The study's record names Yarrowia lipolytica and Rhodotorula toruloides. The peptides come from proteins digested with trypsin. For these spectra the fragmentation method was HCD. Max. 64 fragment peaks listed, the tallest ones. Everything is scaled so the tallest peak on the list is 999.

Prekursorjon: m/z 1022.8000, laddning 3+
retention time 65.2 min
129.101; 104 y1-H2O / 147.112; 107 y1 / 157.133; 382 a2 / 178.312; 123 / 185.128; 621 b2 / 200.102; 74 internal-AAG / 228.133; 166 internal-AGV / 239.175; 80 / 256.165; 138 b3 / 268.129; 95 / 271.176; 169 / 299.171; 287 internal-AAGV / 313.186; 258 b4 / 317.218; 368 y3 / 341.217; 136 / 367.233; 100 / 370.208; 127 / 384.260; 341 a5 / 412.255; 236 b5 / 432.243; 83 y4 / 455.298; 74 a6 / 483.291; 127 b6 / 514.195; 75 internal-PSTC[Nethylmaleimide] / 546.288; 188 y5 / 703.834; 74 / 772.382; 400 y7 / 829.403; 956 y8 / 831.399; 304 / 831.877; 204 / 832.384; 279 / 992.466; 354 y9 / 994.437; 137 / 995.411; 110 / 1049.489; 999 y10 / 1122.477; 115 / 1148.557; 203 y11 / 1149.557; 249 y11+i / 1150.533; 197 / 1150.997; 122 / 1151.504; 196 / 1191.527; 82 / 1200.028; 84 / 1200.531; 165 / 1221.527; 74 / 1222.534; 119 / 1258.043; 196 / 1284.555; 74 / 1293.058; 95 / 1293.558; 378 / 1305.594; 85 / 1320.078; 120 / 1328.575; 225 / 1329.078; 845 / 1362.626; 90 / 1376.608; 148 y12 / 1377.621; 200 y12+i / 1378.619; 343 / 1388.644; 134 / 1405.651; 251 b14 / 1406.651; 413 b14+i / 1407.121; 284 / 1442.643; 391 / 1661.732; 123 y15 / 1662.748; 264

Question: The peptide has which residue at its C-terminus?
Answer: Lysine [K].

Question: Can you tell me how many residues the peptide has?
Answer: Residue count: 29.

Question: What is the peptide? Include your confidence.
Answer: LAAGVAADVGHC[Nethylmaleimide]NTPSTC[Nethylmaleimide]VGYGPENDGLK, 99%

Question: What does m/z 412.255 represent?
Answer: m/z 412.255 is labelled b5, which refers to the first 5 residues (LAAGV), charge 1+.

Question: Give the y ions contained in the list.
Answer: y1, y3, y4, y5, y7, y8, y9, y10, y11, y12 and y15.